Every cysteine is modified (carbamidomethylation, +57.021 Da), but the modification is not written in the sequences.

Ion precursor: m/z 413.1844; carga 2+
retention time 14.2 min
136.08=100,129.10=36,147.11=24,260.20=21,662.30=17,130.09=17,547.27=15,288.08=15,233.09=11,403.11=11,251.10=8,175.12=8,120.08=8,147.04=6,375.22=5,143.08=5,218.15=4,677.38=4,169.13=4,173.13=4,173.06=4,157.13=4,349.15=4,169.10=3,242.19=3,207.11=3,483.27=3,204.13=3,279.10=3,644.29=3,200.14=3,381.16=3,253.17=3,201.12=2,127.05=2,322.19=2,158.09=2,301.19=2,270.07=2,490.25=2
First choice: YDGDDLK
How sure: near certain, 99%
PTMs: none
Chemical formula: C35H52N8O15
Monoisotopic mass: 824.3552 Da
Precursor mass error: -1.2 ppm
Explained intensity: 75%
Precursor neutral mass: 824.354 Da
Order taken from the database: none
Annotation: 129.10 y1-H2O; 130.09 y1-NH3; 136.08 immonium Y; 147.11 y1; 173.06 internal DG; 242.19 y2-H2O; 251.10 a2; 260.20 y2; 279.10 b2; 288.08 internal DGD; 375.22 y3; 403.11 internal DGDD; 490.25 y4; 547.27 y5; 644.29 y6-H2O; 662.30 y6

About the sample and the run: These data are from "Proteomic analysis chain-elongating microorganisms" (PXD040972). Cell pellets lysed by bead beating in TEAB/NaDOC/B-PER, TCA precipitation, reduction, alkylation, trypsin digestion, HLB SPE; nanoLC C18 (EASY-nLC 1200) with Q Exactive Plus Orbitrap, DDA top 10, label-free quantification. The sample: organism: Clostridium kluyveri-dominated enrichment culture; material: cell pellet; medium: mineral medium. Proteins were subjected to digestion with trypsin. Fragmentation was done with HCD.